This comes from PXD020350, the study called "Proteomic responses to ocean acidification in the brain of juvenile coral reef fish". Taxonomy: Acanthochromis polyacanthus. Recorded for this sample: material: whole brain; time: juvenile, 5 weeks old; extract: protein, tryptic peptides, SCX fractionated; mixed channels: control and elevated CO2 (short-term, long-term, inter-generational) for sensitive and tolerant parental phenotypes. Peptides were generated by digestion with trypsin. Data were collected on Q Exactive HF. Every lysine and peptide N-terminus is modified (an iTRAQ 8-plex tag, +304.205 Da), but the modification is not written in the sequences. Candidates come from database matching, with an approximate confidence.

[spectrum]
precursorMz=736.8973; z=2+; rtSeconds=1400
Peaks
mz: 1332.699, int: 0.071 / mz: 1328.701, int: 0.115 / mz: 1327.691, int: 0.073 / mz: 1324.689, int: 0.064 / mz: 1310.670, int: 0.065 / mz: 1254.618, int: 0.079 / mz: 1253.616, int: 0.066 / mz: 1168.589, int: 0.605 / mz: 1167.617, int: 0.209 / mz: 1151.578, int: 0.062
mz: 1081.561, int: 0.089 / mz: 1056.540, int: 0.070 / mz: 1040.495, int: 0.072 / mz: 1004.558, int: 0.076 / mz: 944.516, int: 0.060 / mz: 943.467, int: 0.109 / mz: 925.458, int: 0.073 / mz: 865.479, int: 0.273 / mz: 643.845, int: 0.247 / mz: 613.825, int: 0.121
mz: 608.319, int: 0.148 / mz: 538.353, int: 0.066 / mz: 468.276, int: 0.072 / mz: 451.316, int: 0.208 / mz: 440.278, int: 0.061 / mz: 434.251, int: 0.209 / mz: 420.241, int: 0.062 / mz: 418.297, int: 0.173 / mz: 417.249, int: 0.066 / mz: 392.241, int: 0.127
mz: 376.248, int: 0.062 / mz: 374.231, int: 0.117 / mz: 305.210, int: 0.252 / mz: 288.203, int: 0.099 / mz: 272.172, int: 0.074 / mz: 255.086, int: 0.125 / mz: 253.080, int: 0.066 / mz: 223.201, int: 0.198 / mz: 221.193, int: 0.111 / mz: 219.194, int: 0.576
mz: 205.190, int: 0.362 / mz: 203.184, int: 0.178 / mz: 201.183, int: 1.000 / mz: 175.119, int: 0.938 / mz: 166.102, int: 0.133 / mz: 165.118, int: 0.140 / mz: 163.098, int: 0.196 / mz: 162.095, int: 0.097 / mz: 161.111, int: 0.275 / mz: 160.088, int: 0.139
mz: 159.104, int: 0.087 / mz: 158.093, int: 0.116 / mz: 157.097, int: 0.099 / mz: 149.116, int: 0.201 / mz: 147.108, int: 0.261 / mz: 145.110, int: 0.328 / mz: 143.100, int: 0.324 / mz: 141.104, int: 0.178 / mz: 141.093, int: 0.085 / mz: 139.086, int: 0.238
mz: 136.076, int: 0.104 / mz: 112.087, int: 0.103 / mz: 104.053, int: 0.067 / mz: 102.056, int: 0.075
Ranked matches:
1. STDTSFILER [99%]
Elemental formula: C57[13C]7H105N16[15N]O22
Explained intensity: 22%
Bonds covered: 5 of 9
Precursor neutral mass: 1471.780 Da
Residues the ladder does not order: T2-D3, T4-F6, L8-E9
Assignments:
- 175.119: y1+
- 417.249: y3+
- 865.479: y7+
- 1081.561: y9+
- 392.241: b1+
- 608.319: b3+
- 943.467: b6+
- 1056.540: b7+
- 158.093: y1-NH3+
- 925.458: b6-H2O+
- 102.056: imm E
- 112.087: imm R-NH3
- 305.210: whole tag